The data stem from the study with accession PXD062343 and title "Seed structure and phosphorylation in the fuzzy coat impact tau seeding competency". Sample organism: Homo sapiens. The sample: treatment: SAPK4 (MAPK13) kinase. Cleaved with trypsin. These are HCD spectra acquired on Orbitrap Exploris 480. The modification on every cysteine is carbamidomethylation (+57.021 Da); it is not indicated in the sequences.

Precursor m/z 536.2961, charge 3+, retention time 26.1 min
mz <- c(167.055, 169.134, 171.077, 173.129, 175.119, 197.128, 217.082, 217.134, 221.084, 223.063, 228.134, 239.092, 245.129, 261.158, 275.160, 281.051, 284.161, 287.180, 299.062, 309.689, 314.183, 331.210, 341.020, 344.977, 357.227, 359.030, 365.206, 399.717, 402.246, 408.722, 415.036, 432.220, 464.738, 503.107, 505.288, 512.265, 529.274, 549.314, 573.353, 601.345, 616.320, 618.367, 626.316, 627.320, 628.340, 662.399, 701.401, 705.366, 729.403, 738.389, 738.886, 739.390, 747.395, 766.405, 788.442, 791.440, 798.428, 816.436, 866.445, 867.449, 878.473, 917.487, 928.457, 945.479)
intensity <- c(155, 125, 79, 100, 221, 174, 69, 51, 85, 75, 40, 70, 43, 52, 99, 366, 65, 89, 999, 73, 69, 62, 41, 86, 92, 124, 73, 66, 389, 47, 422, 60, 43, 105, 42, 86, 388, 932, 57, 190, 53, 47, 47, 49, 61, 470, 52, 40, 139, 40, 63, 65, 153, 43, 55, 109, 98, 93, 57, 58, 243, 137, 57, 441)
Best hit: LSRPFQSEIFAK[Formyl]R (strong, 90%)
Formula: C73H115N21O20
Calculated mass: 1605.8627 Da
Share of listed intensity explained: 53%
Bonds covered: 10 of 12
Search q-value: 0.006
Protein: Mitogen-activated protein kinase 13 (MAPK13, O15264)
Residues: 56-68
Stretches of unproven order: S2-R3, P4-F5
Matched peaks: 173.129 = a2+, 175.119 = y1+, 217.082 = int. SE, 217.134 = int. PF-CO, 228.134 = int. AK[Formyl], 245.129 = int. PF, 261.158 = int. IF, 275.160 = y4++, 314.183 = y2-NH3+, 331.210 = y2+, 357.227 = b3+, 365.206 = b6++, 399.717 = b7-H2O++, 402.246 = y3+, 408.722 = b7++, 549.314 = y4+, 573.353 = a5+, 601.345 = b5+, 662.399 = y5+, 729.403 = b6+, 738.389 = y12-H2O++, 738.886 = y12-NH3++, 739.390 = y12-NH3++ 13C, 747.395 = y12++, 788.442 = a7+, 791.440 = y6+, 798.428 = b7-H2O+, 816.436 = b7+, 878.473 = y7+, 917.487 = a8+, 928.457 = b8-NH3+, 945.479 = b8+